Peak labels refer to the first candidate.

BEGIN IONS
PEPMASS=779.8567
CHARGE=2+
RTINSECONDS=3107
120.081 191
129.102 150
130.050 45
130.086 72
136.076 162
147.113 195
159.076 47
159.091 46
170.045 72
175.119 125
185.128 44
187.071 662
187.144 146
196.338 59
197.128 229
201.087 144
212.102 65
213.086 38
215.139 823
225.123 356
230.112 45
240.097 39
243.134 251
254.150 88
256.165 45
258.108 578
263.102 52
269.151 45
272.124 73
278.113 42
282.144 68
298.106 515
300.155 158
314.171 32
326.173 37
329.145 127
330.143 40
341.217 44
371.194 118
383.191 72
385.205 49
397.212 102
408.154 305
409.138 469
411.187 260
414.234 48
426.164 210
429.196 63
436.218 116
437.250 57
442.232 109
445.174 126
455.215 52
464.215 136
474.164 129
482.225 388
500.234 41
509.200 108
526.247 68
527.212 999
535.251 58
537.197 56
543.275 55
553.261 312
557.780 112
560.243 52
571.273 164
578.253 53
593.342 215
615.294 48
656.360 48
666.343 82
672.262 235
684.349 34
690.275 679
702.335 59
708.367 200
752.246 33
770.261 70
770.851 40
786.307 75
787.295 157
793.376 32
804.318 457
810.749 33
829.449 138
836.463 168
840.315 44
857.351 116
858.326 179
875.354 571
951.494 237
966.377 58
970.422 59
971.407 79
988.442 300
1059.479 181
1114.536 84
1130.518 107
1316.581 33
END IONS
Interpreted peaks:
y1 +K: 147.113
y2 +C(triox): 298.106
y3 +Q: 426.164
y4 +T: 527.212
y5 +Y: 690.275
y6 +N: 804.318
y7 +A: 875.354
y8 +L: 988.442
y9 +A: 1059.479
y10 +A: 1130.518
y12 +GE: 1316.581
b2 +EL: 243.134
b3 +G: 300.155
b4 +E: 429.196
b5 +A: 500.234
b6 +A: 571.273
b7 +L: 684.349
y1-H2O: 129.102
y1-NH3: 130.086
y3-H2O: 408.154
y3-NH3: 409.138
y4-H2O: 509.200
y5-H2O: 672.262
y6-H2O: 786.307
y6-NH3: 787.295
y7-H2O: 857.351
y7-NH3: 858.326
y8-H2O: 970.422
y8-NH3: 971.407
b2-H2O: 225.123
b3-H2O: 282.144
b4-H2O: 411.187
b5-H2O: 482.225
b6-H2O: 553.261
b7-H2O: 666.343
a2: 215.139
a6: 543.275
a7: 656.360
parent-H2O^2+: 770.851
internal-GE-CO: 159.076
internal-AL: 185.128
internal-GE: 187.071
internal-EA: 201.087
internal-TQ-H2O: 212.102
internal-TQ: 230.112
internal-GEA-H2O: 240.097
internal-AAL: 256.165
internal-GEA: 258.108
internal-EAA: 272.124
internal-NY: 278.113
internal-GEAA: 329.145
internal-LGEA: 371.194
internal-EAAL: 385.205
Imm-Y: 136.076
Best hit: ELGEAALANYTQC(triox)K (90%)
Modified residues: trioxidation on C13
Chemical formula: C64H103N17O26S
Calculated mass: 1557.6981 Da
Error: +0.5 ppm
Protein's organism: Sordaria macrospora
Order not fixed by the main ion series: E1-L2

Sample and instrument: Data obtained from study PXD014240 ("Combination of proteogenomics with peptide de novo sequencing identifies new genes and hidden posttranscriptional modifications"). The biological source of the sample is Sordaria macrospora. Experimental condition: strain: R19027 (wild type); genotype: wild type; genome: PRJNA391581; material: mycelium; time: 7 days; medium: BMM liquid medium; method: trypsin digestion, pH 8. The sample was digested using trypsin.